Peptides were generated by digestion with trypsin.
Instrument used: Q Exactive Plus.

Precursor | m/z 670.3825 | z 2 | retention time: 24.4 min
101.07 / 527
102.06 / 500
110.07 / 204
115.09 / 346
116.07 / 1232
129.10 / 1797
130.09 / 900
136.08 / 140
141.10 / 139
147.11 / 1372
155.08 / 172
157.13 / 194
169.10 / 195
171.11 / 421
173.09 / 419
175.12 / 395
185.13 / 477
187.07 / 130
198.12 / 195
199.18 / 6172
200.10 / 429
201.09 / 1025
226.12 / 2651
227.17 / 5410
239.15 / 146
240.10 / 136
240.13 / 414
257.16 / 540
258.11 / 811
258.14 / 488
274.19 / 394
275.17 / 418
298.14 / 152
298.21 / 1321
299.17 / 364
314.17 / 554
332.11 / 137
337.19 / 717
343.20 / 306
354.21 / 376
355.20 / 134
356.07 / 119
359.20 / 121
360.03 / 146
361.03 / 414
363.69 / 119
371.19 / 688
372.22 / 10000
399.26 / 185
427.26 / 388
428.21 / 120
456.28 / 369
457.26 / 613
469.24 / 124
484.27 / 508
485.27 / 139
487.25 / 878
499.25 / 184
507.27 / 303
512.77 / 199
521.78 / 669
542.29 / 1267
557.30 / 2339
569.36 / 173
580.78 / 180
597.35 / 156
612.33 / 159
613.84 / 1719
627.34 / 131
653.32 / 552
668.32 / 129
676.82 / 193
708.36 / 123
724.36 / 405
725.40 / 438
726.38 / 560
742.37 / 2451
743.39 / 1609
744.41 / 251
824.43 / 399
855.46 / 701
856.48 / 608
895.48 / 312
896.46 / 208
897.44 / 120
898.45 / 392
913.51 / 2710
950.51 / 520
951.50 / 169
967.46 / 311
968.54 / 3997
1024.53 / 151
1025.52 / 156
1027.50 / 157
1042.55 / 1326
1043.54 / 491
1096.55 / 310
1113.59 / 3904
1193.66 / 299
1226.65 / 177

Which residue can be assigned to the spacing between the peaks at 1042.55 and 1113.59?
That is a gap of 71.04, so it matches alanine (A) (residue mass 71.04).

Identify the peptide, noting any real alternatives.
1) ILAEGLQKDPQK: 99%

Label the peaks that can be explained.
147.11 -> y1, 275.17 -> y2, 372.22 -> y3, 487.25 -> y4, 856.48 -> y7, 913.51 -> y8, 457.26 -> y8^2+, 1042.55 -> y9, 521.78 -> y9^2+, 1113.59 -> y10, 557.30 -> y10^2+, 613.84 -> y11^2+, 227.17 -> b2, 298.21 -> b3, 427.26 -> b4, 484.27 -> b5, 968.54 -> b9, 1193.66 -> b11, 129.10 -> y1-H2O, 130.09 -> y1-NH3, 257.16 -> y2-H2O, 258.14 -> y2-NH3, 354.21 -> y3-H2O, 355.20 -> y3-NH3, 469.24 -> y4-H2O, 725.40 -> y6-H2O, 726.38 -> y6-NH3, 363.69 -> y6-NH3^2+, 1024.53 -> y9-H2O, 1025.52 -> y9-NH3, 512.77 -> y9-H2O^2+, 1096.55 -> y10-NH3, 199.18 -> a2, 399.26 -> a4, 456.28 -> a5, 157.13 -> internal LA-CO, 171.11 -> internal GL, 173.09 -> internal AE-CO, 185.13 -> internal LA, 187.07 -> internal EG, 198.12 -> internal PQ-CO, 201.09 -> internal AE, 226.12 -> internal PQ, 240.10 -> internal AEG-H2O, 258.11 -> internal AEG, 299.17 -> internal GLQ, 314.17 -> internal LAE, 371.19 -> internal LAEG, 428.21 -> internal EGLQ, 485.27 -> internal LQKD, 101.07 -> immonium Q, 102.06 -> immonium E

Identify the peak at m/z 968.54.
The ion observed at m/z 968.54 is b9. It represents the first 9 residues (ILAEGLQKD), charge 1+.

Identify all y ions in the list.
y1, y2, y3, y4, y7, y8, y9, y10 and y11.

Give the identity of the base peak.
m/z: 372.22 | Ion: y3 | Description: the last 3 residues (PQK), charge 1+